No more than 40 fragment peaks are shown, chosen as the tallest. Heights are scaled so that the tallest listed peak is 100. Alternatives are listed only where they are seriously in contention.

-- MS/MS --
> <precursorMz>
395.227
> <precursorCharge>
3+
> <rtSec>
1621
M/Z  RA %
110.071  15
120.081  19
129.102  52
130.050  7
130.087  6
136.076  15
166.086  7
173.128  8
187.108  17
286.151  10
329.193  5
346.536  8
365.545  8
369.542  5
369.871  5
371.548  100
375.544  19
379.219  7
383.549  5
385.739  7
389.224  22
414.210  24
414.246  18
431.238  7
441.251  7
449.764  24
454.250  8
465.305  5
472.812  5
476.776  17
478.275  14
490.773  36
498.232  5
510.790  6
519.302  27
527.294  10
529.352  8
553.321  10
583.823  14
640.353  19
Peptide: [Acetyl]-SRQLSRARPA (confidence 0.99)
Calculated mass: 1182.6582 Da
Matched intensity: 40%
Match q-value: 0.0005
Order not fixed by the main ion series: S5-R6, A7-R8, P9-A10
Peak identities: {"y2": 187.108, "y4": 414.246, "y6++": 329.193, "y7++": 385.739, "y8++": 449.764, "b1": 130.050, "b2": 286.151, "b3": 414.210, "b4": 527.294, "y5-NH3": 553.321, "y6-NH3": 640.353, "y8-NH3++": 441.251, "y9-NH3++": 519.302, "b8-NH3++": 490.773, "precursor-H2O+++": 389.224}

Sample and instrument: Organism: Homo sapiens. Sample details: extract: HLA-I bound peptides (immunoprecipitation). No protease digestion was performed before the peptides were measured. Instrument: Orbitrap Fusion Lumos; fragmentation: HCD.